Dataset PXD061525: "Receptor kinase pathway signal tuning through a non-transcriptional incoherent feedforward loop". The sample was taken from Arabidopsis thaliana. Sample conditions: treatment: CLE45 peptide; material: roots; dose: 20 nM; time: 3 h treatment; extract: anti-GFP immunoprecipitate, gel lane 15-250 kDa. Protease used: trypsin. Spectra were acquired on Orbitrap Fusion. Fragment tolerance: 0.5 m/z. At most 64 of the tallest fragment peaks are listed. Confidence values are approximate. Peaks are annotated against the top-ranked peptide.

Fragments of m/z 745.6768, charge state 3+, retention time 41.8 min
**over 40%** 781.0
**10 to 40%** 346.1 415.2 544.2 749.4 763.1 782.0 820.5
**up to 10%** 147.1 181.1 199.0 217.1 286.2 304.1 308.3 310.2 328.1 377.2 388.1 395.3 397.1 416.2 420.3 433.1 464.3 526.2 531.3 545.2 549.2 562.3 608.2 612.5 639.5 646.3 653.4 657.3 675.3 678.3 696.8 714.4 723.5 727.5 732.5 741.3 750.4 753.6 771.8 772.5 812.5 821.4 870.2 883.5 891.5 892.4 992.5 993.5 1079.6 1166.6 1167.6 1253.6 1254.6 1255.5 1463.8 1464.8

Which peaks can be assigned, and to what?
- y1, 147.1
- b2-18, 199.0
- b2, 217.1
- b3-18, 328.1
- b3, 346.1
- b4-18, 415.2
- b4-18 13C, 416.2
- y4, 420.3
- b4, 433.1
- b5-18, 544.2
- b5-18 13C, 545.2
- b5, 562.3
- b6-18, 657.3
- b6, 675.3
- y6, 678.3
- y15(2+), 732.5
- y7, 749.4
- y7 13C, 750.4
- y16-18(2+), 771.8
- y16(2+), 781.0
- y8, 820.5
- y8 13C, 821.4
- y9, 891.5
- y9 13C, 892.4
- y10, 992.5
- y10 13C, 993.5
- y11, 1079.6
- y12, 1166.6
- y12 13C, 1167.6
- y13, 1253.6
- y13 13C, 1254.6
- y15, 1463.8
- y15 13C, 1464.8

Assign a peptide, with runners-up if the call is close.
{"[Acetyl]-SSESEIPPLSSSTAAAEESGEK": "99%"}

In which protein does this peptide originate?
Aspartate--tRNA ligase 2, cytoplasmic (IBI1, Q9M084), residues 2 to 23.

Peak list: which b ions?
b2, b3, b4, b5 and b6.